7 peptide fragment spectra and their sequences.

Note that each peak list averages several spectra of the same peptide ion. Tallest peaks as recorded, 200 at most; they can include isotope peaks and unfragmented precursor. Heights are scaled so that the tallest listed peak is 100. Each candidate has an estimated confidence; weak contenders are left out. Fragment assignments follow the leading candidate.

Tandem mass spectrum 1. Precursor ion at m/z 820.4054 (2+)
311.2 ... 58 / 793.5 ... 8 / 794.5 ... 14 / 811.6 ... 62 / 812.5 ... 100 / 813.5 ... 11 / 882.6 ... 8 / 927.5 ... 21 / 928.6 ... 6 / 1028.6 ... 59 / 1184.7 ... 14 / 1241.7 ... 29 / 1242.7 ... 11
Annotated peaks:
m/z 812.5: y8
m/z 927.5: y9
m/z 1028.6: y10
m/z 1184.7: y12
m/z 1241.7: y13
m/z 794.5: y8-H2O
m/z 311.2: b3-NH3
m/z 882.6: b10-NH3
m/z 811.6: p-H2O++
m/z 813.5: y8 M+1
m/z 928.6: y9 M+1
m/z 1242.7: y13 M+1
Suggested sequence: QQAAGGVTDASGALHEK
Assignment confidence: 90%
Chemical formula: C67H110N22O26 | Cleavages seen: 5 of 16 | Residues whose order the peaks leave open: Q1-A4, G6-V7, A10-K17

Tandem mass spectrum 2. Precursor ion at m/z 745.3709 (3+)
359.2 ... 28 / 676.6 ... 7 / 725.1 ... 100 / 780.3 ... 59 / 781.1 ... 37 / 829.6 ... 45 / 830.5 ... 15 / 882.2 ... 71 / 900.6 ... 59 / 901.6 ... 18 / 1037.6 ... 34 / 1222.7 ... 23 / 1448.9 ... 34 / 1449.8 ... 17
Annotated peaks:
m/z 829.6: y7
m/z 900.6: y8
m/z 1037.6: y9
m/z 1222.7: y12
m/z 676.6: y13++
m/z 1448.9: y14
m/z 725.1: y14++
m/z 882.2: y17++
m/z 359.2: b3
m/z 830.5: y7 M+1
m/z 901.6: y8 M+1
m/z 1449.8: y14 M+1
Suggested sequence: PM(ox)NIADQPEGGAHALNINSLR
Assignment confidence: 90%
Chemical formula: C93H152N30O32S | Cleavages seen: 8 of 20 | Residues whose order the peaks leave open: P1-N3, A5-Q7, G10-A12, L15-R21

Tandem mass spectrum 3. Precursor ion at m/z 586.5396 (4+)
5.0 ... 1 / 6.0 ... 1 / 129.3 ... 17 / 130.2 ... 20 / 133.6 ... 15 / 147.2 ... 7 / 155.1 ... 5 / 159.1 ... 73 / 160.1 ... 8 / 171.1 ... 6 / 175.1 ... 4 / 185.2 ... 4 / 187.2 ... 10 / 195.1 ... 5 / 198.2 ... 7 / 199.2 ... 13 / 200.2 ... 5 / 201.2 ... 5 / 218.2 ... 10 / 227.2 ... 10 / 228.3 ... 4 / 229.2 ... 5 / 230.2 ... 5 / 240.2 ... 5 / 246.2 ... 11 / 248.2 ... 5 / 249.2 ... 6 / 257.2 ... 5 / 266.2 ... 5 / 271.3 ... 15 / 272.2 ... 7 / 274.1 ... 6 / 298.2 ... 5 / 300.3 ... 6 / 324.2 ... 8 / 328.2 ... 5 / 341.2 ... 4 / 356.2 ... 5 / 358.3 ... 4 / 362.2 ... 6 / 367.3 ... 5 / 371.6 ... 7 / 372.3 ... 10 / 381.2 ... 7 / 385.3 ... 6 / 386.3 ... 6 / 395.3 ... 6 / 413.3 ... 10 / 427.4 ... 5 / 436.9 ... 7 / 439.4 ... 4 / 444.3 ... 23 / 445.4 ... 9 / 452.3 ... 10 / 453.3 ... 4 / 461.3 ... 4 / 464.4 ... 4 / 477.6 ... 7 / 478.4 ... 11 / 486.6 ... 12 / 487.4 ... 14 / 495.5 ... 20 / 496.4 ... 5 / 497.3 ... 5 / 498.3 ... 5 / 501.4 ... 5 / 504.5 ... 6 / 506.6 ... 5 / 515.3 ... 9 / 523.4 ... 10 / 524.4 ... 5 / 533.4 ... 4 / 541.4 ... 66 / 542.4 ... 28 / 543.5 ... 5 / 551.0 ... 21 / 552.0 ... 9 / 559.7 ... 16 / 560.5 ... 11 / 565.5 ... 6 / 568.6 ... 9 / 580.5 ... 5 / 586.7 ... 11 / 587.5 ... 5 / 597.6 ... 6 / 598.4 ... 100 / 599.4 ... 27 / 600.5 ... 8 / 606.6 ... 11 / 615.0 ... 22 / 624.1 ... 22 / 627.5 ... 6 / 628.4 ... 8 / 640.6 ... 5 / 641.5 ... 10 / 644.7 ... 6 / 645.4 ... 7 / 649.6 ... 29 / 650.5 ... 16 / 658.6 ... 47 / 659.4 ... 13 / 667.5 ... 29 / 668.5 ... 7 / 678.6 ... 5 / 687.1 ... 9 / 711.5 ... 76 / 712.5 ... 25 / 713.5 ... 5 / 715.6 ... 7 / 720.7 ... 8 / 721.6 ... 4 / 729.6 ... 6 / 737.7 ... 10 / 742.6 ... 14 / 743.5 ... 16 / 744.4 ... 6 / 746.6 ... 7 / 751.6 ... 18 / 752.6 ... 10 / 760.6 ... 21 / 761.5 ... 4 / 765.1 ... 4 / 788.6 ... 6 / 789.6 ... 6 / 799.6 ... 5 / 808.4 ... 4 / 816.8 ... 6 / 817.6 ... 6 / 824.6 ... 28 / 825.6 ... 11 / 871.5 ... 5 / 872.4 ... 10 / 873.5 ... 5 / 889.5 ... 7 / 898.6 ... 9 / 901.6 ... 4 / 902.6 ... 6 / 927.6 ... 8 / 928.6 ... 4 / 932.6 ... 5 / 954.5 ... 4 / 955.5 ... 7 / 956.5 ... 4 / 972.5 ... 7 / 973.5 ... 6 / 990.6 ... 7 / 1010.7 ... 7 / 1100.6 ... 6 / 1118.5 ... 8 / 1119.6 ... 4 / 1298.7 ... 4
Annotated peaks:
m/z 147.2: y1
m/z 218.2: y2
m/z 444.3: y4
m/z 541.4: y5
m/z 271.3: y5++
m/z 598.4: y6
m/z 711.5: y7
m/z 824.6: y8
m/z 1010.7: y9
m/z 266.2: b2
m/z 133.6: b2++
m/z 645.4: b5
m/z 889.5: b7
m/z 1118.5: b9
m/z 624.1: b10++
m/z 667.5: b11++
m/z 760.6: b12++
m/z 129.3: y1-H2O
m/z 130.2: y1-NH3
m/z 523.4: y5-H2O
m/z 248.2: b2-H2O
m/z 249.2: b2-NH3
m/z 385.3: b3-H2O
m/z 386.3: b3-NH3
m/z 515.3: b4-NH3
m/z 743.5: b6-NH3
m/z 872.4: b7-NH3
m/z 972.5: b8-H2O
m/z 1100.6: b9-H2O
m/z 615.0: b10-H2O++
m/z 658.6: b11-H2O++
m/z 751.6: b12-H2O++
m/z 159.1: immonium W
m/z 445.4: y4 M+1
m/z 542.4: y5 M+1
m/z 599.4: y6 M+1
m/z 712.5: y7 M+1
m/z 744.4: b6-NH3 M+1
m/z 825.6: y8 M+1
m/z 1119.6: b9 M+1
Suggested sequence: QHHELDETQQSWLLGPPEAK
Assignment confidence: 99%
Chemical formula: C103H155N29O34 | Cleavages seen: 13 of 19 | Residues whose order the peaks leave open: Q1-H2, H3-L5, D6-E7, T8-Q9, P17-E18

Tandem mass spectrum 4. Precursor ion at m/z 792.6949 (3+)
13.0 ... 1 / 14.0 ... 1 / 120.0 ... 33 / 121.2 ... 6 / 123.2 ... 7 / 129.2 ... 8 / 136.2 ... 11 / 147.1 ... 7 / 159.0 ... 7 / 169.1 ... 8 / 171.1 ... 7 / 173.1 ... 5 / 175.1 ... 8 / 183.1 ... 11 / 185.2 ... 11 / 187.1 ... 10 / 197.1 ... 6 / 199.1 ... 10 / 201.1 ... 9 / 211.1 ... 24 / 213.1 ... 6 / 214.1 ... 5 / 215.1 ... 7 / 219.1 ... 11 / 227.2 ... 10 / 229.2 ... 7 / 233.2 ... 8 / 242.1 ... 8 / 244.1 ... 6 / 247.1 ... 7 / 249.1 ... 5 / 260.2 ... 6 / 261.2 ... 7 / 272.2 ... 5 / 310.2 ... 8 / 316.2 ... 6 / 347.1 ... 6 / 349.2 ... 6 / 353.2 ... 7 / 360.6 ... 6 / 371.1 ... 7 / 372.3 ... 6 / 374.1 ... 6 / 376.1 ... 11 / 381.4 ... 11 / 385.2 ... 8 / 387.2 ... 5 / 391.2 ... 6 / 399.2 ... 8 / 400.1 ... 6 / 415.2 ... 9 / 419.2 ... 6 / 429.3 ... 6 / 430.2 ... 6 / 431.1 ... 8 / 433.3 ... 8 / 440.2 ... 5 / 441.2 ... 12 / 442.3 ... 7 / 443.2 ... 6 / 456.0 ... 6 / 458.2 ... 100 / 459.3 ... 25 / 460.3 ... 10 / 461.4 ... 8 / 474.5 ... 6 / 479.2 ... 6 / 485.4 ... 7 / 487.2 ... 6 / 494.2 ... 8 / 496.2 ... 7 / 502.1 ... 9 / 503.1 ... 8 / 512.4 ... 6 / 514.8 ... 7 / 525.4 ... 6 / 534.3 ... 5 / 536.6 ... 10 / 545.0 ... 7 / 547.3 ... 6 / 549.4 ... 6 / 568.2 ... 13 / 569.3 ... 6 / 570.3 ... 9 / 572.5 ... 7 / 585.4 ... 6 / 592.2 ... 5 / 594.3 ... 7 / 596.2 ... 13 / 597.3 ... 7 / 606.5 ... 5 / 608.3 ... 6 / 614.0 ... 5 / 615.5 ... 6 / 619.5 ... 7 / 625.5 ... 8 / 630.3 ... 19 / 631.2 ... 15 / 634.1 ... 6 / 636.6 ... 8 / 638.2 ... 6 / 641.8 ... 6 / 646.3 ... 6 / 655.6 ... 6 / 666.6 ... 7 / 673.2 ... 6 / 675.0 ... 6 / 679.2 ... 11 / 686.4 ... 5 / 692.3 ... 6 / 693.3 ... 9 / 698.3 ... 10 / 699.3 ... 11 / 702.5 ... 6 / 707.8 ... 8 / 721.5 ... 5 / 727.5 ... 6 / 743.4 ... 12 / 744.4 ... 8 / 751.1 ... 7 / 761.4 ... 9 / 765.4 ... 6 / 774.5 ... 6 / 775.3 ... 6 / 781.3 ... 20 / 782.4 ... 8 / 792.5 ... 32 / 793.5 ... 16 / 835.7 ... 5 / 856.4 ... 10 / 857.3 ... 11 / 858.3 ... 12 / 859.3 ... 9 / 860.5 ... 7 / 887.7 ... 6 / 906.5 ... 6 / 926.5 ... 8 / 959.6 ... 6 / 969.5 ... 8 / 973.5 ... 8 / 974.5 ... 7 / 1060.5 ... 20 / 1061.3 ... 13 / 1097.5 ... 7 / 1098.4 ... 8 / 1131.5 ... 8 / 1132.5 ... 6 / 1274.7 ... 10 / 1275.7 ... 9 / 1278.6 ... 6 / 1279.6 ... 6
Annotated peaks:
m/z 175.1: y1
m/z 458.2: y4
m/z 630.3: y6
m/z 743.4: y7
m/z 858.3: y8
m/z 973.5: y9
m/z 1060.5: y10
m/z 1131.5: y11
m/z 1278.6: y12
m/z 247.1: b2
m/z 376.1: b3
m/z 433.3: b4
m/z 596.2: b5
m/z 856.4: b7
m/z 1098.4: b9
m/z 441.2: y4-NH3
m/z 415.2: b4-H2O
m/z 219.1: a2
m/z 568.2: a5
m/z 693.3: b6 or b12-H2O++
m/z 120.0: immonium F
m/z 136.2: immonium Y
m/z 459.3: y4 M+1
m/z 1061.3: y10 M+1
m/z 1132.5: y11 M+1
Suggested sequence: M(ox)VEGYPYLQ(deam)FASDDIGDPSVR
Assignment confidence: 99%
Chemical formula: C105H154N24O37S | Cleavages seen: 14 of 20 | Residues whose order the peaks leave open: M1-V2, P6-Y7, L8-Q9, G16-D17, P18-V20

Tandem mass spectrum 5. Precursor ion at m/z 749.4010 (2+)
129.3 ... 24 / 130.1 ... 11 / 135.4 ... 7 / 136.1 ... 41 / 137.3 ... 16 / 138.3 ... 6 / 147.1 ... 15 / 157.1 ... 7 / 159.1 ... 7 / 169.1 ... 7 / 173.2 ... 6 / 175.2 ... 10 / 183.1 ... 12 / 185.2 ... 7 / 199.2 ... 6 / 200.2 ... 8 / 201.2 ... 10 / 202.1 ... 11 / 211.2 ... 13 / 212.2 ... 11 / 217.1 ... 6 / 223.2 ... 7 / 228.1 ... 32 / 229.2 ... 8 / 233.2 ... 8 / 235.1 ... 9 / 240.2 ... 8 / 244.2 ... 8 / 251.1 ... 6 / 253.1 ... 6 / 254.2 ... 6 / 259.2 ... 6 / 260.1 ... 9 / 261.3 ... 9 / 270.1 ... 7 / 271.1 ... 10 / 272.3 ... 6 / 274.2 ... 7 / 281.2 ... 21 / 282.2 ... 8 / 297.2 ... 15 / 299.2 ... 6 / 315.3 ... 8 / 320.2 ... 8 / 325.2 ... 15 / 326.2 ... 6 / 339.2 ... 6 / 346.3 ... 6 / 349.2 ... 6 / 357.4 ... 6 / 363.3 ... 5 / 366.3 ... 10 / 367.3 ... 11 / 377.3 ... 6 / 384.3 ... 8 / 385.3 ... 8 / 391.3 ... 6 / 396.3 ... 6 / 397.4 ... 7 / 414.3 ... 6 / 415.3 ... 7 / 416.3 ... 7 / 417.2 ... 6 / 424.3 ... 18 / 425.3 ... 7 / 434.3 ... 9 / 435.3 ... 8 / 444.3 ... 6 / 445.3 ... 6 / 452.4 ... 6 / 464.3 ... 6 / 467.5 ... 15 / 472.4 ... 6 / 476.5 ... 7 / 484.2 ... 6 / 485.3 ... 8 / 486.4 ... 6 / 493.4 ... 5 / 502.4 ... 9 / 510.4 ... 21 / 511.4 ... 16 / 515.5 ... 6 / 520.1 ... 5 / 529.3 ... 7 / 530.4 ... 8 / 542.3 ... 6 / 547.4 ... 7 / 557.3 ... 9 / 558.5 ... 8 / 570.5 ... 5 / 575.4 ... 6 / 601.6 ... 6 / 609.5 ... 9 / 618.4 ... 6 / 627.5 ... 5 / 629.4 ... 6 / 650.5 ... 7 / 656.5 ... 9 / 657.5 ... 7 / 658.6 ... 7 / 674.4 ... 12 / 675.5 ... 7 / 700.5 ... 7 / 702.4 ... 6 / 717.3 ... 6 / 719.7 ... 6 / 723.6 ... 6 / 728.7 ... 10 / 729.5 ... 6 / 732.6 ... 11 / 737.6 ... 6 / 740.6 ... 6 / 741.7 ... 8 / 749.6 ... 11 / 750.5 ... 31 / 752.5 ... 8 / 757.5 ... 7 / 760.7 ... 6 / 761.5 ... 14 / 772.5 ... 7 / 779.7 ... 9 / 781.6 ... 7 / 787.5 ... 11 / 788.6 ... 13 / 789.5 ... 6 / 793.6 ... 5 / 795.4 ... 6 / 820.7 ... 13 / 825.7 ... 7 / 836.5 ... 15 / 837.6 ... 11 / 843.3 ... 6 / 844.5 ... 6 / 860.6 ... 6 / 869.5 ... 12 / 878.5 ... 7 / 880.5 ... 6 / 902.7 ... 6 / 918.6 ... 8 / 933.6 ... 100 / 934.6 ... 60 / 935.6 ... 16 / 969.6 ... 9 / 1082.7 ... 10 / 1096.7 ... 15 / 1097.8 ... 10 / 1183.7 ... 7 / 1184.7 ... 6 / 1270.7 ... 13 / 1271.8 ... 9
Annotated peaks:
m/z 147.1: y1
m/z 260.1: y2
m/z 510.4: y4
m/z 609.5: y5
m/z 779.7: y7
m/z 836.5: y8
m/z 933.6: y9
m/z 467.5: y9++
m/z 1096.7: y10
m/z 1183.7: y11
m/z 1270.7: y12
m/z 228.1: b2
m/z 315.3: b3
m/z 761.5: y7-H2O
m/z 211.2: b2-NH3
m/z 297.2: b3-H2O
m/z 384.3: b4-H2O
m/z 547.4: b5-H2O
m/z 702.4: b7-NH3
m/z 200.2: a2
m/z 136.1: immonium Y
m/z 934.6: y9 M+1
m/z 1097.8: y10 M+1
m/z 1184.7: y11 M+1
m/z 1271.8: y12 M+1
Suggested sequence: LNSSYPGGLVSYIK
Assignment confidence: 99%
Chemical formula: C69H108N16O21 | Cleavages seen: 10 of 13 | Residues whose order the peaks leave open: L1-N2, G8-L9, S11-Y12

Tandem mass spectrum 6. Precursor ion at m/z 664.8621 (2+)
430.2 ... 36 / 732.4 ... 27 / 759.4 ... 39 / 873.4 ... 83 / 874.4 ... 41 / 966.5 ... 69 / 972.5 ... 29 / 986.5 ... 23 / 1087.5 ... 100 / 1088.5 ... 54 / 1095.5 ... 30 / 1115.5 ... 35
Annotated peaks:
m/z 430.2: y4
m/z 759.4: y7
m/z 873.4: y8
m/z 972.5: y9
m/z 1087.5: y10
m/z 874.4: y8 M+1
m/z 1088.5: y10 M+1
Suggested sequence: QIDVNTEVGVVR
Assignment confidence: 90%
Chemical formula: C56H97N17O20 | Cleavages seen: 5 of 11 | Residues whose order the peaks leave open: Q1-I2, T6-V8, G9-R12

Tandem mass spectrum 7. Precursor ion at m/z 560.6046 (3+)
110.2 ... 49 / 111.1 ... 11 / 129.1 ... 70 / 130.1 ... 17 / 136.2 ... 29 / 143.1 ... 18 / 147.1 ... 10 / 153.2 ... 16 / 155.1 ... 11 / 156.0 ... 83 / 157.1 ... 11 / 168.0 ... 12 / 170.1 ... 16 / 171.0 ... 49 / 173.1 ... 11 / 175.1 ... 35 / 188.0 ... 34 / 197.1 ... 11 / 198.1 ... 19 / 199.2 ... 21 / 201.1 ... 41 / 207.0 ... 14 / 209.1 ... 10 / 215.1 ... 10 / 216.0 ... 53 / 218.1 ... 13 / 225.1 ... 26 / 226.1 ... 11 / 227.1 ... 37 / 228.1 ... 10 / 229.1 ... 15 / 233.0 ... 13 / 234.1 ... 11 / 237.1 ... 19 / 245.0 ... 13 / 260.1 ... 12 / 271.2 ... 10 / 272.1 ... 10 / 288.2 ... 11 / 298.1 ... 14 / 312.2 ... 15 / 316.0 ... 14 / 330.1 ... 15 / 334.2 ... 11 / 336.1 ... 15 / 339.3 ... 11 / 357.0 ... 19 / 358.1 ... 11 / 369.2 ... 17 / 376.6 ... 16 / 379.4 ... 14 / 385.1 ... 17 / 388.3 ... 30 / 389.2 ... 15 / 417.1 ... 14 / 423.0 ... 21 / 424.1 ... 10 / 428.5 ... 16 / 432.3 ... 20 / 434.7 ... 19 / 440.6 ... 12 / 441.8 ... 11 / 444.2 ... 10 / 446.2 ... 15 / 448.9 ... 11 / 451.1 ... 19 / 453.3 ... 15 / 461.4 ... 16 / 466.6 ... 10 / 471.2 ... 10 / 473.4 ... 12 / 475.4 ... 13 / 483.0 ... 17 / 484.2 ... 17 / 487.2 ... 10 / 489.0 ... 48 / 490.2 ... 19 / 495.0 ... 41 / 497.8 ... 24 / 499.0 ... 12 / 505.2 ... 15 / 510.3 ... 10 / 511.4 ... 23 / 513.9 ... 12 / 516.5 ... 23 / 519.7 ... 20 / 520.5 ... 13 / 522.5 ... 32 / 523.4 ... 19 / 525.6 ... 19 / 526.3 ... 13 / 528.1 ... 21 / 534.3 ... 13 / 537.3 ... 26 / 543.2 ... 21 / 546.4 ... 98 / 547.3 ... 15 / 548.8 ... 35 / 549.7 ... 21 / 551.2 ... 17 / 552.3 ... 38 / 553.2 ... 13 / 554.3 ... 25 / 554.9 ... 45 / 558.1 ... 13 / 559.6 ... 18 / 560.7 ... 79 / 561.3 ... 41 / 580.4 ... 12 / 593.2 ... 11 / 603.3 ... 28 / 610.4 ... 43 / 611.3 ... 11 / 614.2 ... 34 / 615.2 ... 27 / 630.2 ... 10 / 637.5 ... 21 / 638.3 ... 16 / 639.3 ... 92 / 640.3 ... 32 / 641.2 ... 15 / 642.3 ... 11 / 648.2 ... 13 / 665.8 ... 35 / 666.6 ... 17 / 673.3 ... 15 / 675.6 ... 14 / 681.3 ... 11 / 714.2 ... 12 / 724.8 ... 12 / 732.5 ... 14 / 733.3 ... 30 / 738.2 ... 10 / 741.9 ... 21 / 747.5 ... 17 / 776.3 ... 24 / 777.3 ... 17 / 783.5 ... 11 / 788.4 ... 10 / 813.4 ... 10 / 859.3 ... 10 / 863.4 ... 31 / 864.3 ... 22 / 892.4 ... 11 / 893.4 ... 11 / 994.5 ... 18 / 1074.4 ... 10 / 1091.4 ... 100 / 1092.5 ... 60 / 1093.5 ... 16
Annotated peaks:
m/z 175.1: y1
m/z 288.2: y2
m/z 552.3: y4
m/z 639.3: y5
m/z 776.3: y6
m/z 863.4: y7
m/z 432.3: y7++
m/z 994.5: y8
m/z 497.8: y8++
m/z 1091.4: y9
m/z 546.4: y9++
m/z 610.4: y10++
m/z 733.3: y12++
m/z 783.5: y13++
m/z 522.5: y13+++
m/z 216.0: b2
m/z 330.1: b3
m/z 198.1: b2-H2O
m/z 188.0: a2
m/z 110.2: immonium H
m/z 553.2: y4 M+1
m/z 640.3: y5 M+1
m/z 864.3: y7 M+1
m/z 1092.5: y9 M+1
Suggested sequence: NTNMKPMSHSTYLR
Assignment confidence: 99%
Chemical formula: C70H114N22O22S2 | Cleavages seen: 12 of 13 | Residues whose order the peaks leave open: T11-Y12

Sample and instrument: The material is from Zea mays. Precursors were fragmented using HCD. Fragment m/z values are accurate only to about 0.5.